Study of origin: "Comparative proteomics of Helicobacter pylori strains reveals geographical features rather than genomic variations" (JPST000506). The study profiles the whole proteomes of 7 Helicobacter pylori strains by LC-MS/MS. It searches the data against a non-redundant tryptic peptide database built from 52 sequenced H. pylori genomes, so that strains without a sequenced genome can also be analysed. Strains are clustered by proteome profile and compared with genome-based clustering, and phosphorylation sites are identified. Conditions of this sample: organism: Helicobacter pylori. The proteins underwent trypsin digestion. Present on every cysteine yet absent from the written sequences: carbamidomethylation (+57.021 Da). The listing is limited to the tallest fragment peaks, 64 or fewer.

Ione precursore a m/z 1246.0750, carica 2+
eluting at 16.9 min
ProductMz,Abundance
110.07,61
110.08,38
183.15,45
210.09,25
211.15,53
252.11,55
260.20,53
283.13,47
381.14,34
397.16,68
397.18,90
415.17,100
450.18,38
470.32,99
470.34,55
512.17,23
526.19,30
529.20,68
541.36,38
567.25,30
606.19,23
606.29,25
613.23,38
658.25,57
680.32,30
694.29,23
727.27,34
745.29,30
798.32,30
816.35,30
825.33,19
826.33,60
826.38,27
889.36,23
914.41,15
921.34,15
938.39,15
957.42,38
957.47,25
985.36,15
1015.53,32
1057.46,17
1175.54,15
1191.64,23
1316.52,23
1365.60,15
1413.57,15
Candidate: NYHNESVISNASCTTNASAPLLK
Estimated probability: 90%
Competing matches: none
PTMs: only the fixed ones | Calculated monoisotopic mass: 2490.1809 Da | Error: -18.2 ppm | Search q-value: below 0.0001 | Observed mass: 2490.135 Da
Peak annotations: 110.07 [Imm-H], 252.11 [internal-HN], 260.20 [y2], 381.14 [internal-HNE], 397.16 [b3-H2O], 415.17 [b3], 470.34 [y4], 512.17 [b4-NH3], 529.20 [b4], 541.36 [y5], 606.29 [b11-H2O++], 658.25 [b5], 727.27 [b6-H2O], 745.29 [b6], 826.33 [b7-H2O], 957.42 [b8], 1015.53 [y10]